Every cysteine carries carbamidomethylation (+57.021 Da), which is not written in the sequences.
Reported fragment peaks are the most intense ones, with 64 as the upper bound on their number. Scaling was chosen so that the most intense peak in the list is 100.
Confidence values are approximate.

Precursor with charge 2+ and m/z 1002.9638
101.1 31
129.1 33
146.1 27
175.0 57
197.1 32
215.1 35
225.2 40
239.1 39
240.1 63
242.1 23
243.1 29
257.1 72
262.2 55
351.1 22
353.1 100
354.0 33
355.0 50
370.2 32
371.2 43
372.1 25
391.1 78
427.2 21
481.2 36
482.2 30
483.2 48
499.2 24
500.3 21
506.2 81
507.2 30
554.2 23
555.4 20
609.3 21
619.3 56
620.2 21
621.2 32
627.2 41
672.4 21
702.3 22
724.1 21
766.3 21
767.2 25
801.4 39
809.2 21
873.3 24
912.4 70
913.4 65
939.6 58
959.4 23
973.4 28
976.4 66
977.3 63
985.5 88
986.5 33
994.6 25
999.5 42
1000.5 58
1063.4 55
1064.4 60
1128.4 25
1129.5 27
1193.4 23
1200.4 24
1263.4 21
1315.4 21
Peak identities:
y1+ +R 175.0
y2+ +S 262.2
y3+ +E 391.1
y4+ +D 506.2
y5+ +I 619.3
y6+ +M(+15.99) 766.3
y8+ +PL 976.4
y9+ +S 1063.4
y11+ +AE 1263.4
b2+ +EL 243.1
b3+ +Q 371.2
b4+ +Q 499.2
b5+ +Q 627.2
y8-NH3+ 959.4
b2-H2O+ 225.2
b3-H2O+ 353.1
b4-H2O+ 481.2
b5-H2O+ 609.3
b6-H2O+ 724.1
a2+ 215.1
b3-H2O+ isotope 354.0
y4+ isotope 507.2
y5+ isotope 620.2
Top candidate: ELQQQDAESPLM(+15.99)IDESR
Est. probability: 99%
Mods: oxidation on M12 | Molecular formula: C81H133N23O34S | Calculated monoisotopic mass: 2003.9106 Da | Bond coverage: 13 of 16 | Observed mass: 2003.913 Da | Order not shown by the fragments: E1-L2, A7-E8, P10-L11

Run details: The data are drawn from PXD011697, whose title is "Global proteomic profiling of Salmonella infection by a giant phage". The sample material stems from Salmonella phage SPN3US. The sample: material: cells; medium: M9CA medium with glucose. Enzyme: trypsin. Recorded on Orbitrap Fusion Lumos. MS2 resolution: low (0.5 m/z tolerance).